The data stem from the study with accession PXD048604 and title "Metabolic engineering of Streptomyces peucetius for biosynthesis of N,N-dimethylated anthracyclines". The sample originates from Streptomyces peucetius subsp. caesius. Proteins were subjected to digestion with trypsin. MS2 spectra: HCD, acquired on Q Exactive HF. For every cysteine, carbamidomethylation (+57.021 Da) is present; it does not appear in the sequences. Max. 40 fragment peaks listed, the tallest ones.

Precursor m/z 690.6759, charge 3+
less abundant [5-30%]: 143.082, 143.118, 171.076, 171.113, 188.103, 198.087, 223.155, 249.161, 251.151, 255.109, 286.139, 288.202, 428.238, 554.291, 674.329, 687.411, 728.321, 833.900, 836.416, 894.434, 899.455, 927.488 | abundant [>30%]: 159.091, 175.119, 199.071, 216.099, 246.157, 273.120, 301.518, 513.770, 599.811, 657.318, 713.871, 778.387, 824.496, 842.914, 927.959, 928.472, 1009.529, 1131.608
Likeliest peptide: NTGIEEIDTAPLAPSDRDR
Certainty: 0.99
Modifications: none | Monoisotopic mass: 2069.0025 Da | Error: +1.6 ppm | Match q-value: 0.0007 | Observed mass: 2069.006 Da | Termini: one end was not made by the enzyme | Order taken from the database: N1-T2, T9-A10, P11-D18
Fragment matches:
GI-CO internal: 143.12
GI internal: 171.11
y1: 175.12
a2: 188.10
b2-H2O: 198.09
b2-NH3: 199.07
b2: 216.10
b3-H2O: 255.11
b3: 273.12
y3-H2O: 428.24
y9++: 513.77
y11++: 599.81
y12++: 657.32
y13++: 713.87
y14++: 778.39
y15-H2O++: 833.90
y15++: 842.91
y16++: 899.46
y17++: 927.96